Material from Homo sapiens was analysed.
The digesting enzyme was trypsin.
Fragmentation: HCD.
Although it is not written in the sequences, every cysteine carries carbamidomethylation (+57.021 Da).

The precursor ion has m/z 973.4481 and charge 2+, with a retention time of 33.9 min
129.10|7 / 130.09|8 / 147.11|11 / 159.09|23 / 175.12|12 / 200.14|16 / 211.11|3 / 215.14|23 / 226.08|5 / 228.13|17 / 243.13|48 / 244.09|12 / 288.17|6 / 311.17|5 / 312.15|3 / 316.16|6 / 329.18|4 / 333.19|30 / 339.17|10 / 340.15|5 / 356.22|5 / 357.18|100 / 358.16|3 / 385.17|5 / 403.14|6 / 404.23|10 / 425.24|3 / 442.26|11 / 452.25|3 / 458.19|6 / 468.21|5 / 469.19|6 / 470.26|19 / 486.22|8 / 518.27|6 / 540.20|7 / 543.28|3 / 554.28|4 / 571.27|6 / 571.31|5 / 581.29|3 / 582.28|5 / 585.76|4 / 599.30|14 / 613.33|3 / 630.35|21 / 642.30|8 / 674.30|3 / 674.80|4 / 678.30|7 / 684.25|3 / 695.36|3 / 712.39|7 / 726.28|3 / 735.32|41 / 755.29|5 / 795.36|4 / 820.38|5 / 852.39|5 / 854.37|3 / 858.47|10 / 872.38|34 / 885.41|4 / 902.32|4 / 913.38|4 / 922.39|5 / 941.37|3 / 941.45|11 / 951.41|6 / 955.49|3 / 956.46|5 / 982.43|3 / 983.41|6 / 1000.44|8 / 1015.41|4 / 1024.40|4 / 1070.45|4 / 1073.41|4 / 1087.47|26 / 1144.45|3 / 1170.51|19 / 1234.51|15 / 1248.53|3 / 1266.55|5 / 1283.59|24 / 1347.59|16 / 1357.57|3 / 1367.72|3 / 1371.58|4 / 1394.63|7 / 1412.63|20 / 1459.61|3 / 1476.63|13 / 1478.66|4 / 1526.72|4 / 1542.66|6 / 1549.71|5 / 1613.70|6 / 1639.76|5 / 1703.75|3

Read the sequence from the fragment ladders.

The neutral mass is 1944.882 Da for the 2+ precursor at m/z 973.4481.

Reading the y ions from the C-terminus, with water plus a proton (19.018) as the start:
y1 147.11: +128.09 = K
y2 333.19: +186.08 = W
y3 404.23: +71.04 = A
y4 518.27: +114.04 = N
y5 678.30: +160.03 = C(+57.02)
y6 735.32: +57.02 = G
y7 872.38: +137.06 = H
y8 1000.44: +128.06 = Q
y9 1087.47: +87.03 = S
y10 1234.51: +147.04 = M(+15.99)
y11 1347.59: +113.08 = L/I
y12 1476.63: +129.04 = E
y14 1703.75: +227.12 = a gap that could be A + R, or L/I + N, or Q + V
The whole peptide (MH+) lies 242.14 above the last y ion, matching a gap that could be E + L/I, or K + N

Reading the b ions from the N-terminus, with a proton (1.007) as the start:
b2 243.13: +242.12 = a gap that could be E + L/I, or K + N
b3 357.18: +114.05 = N
b4 470.26: +113.08 = L/I
b5 599.30: +129.04 = E
b6 712.39: +113.09 = L/I
b? 1542.66: +830.27 = a gap of unknown composition
b? 1613.70: +71.04 = A
From the last b ion to the whole peptide (MH+, less water): 314.18 = a gap that could be K + W

Reading, N- to C-terminus: <242.12>NLELM[Oxidation]SQHGCNAWK (unresolved stretches are given as masses). Mass does not tell L from I, so L stands for either.

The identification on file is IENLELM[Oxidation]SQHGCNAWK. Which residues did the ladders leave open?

242.12 Da is IE, whose residues add up to 242.127.
Total: 1944.882 Da calculated, 1944.882 Da from the precursor.

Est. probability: 99%
Fragment ions:
y1	147.11
y2	333.19
y3	404.23
y4	518.27
y5	678.30
y6	735.32
y7	872.38
y8	1000.44
y9	1087.47
y10	1234.51
y11	1347.59
y11++	674.30
y12	1476.63
y13++	795.36
y14	1703.75
y14++	852.39
b2	243.13
b3	357.18
b4	470.26
b5	599.30
b6	712.39
b13	1542.66
b14	1613.70
y1-H2O	129.10
y1-NH3	130.09
y2-NH3	316.16
y8-NH3	983.41
y9-NH3	1070.45
y10-CH4SO	1170.51
y11-CH4SO	1283.59
y11-CH4SO++	642.30
y12-CH4SO	1412.63
y12-NH3	1459.61
y14-CH4SO	1639.76
y14-CH4SO++	820.38
b3-H2O	339.17
b3-NH3	340.15
b4-H2O	452.25
b5-H2O	581.29
b5-NH3	582.28
b6-NH3	695.36
b13-CH4SO	1478.66
b14-CH4SO	1549.71
a2	215.14
a3	329.18
a4	442.26
a5	571.31
p-CH4SO++	941.45
internal-NL-CO	200.14
internal-EN-H2O	226.08
internal-NL	228.13
internal-EN	244.09
internal-LEL	356.22
internal-GCNA	403.14
internal-ENLE	486.22
imm(W)	159.09
y11++ M+1	674.80